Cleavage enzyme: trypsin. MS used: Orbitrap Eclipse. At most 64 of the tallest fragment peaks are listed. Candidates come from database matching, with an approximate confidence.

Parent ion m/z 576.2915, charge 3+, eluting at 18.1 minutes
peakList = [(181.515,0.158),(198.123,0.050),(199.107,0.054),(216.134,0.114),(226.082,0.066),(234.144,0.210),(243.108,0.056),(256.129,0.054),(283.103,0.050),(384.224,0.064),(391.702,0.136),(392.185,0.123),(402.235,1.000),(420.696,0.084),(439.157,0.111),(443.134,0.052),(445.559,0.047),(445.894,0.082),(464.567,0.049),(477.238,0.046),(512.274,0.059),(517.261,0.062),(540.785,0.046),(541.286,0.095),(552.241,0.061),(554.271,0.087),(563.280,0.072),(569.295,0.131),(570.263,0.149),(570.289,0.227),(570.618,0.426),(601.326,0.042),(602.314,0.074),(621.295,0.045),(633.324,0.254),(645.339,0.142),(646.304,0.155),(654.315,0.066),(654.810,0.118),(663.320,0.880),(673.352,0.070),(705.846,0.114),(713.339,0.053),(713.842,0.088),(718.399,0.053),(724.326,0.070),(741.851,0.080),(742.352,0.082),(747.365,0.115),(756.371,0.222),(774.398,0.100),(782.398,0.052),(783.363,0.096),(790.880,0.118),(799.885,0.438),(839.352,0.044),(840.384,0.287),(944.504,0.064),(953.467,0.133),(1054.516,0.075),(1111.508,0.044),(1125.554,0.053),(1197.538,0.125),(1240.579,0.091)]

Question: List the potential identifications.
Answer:
  KSTGLDATLGHEDPASK | 99%

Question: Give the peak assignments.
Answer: 234.14 is y2; 402.24 is y4; 517.26 is y5; 646.30 is y6; 783.36 is y7; 392.19 is y7++; 840.38 is y8; 420.70 is y8++; 953.47 is y9; 477.24 is y9++; 1054.52 is y10; 1125.55 is y11; 563.28 is y11++; 1240.58 is y12; 705.85 is y14++; 756.37 is y15++; 799.89 is y16++; 216.13 is b2; 602.31 is b6; 673.35 is b7; 774.40 is b8; 944.50 is b10; 541.29 is b11++; 663.32 is b13++; 747.37 is b15++; 790.88 is b16++; 384.22 is y4-H2O; 554.27 is y11-H2O++; 198.12 is b2-H2O; 199.11 is b2-NH3; 654.32 is b13-H2O++; 654.81 is b13-NH3++; 570.29 is p-H2O+++; 570.62 is p-NH3+++; 256.13 is internal PAS; 439.16 is internal GHED

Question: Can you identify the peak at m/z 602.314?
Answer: m/z 602.314, ion b6, the first 6 residues (KSTGLD), charge 1+.

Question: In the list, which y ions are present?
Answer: y2, y4, y5, y6, y7, y8, y9, y10, y11, y12, y14, y15 and y16.

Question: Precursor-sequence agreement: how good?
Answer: Using the theoretical m/z of 576.2917, one obtains an error of -0.4 ppm.